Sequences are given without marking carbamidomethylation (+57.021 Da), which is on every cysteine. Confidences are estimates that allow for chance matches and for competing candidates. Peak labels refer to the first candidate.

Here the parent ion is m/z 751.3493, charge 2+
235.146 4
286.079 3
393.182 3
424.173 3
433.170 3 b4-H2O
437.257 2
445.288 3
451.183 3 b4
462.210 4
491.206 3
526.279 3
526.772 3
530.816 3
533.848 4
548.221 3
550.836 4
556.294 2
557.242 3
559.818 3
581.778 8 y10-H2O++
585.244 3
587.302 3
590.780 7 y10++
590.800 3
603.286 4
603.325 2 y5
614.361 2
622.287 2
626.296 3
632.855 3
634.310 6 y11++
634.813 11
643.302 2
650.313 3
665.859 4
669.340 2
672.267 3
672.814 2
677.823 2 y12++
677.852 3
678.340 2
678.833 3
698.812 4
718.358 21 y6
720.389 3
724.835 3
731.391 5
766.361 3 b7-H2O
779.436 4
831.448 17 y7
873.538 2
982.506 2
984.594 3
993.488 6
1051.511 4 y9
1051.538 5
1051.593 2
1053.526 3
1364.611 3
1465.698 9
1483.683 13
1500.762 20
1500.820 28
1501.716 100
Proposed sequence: FSSEGYIDGKNER 0.99
Modified residues: none
Elemental formula: C64H96N18O24
Calculated mass: 1500.6845 Da
Precursor mass error: -0.3 ppm
Measured neutral mass: 1500.684 Da
Specificity: one end was not made by the enzyme

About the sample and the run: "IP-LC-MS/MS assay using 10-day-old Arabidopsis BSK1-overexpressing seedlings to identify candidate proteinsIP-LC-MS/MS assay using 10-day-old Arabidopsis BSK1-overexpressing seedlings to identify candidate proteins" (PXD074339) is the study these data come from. Biological source: Arabidopsis thaliana. Digested with trypsin. Fragmentation: CID; instrument: timsTOF Pro.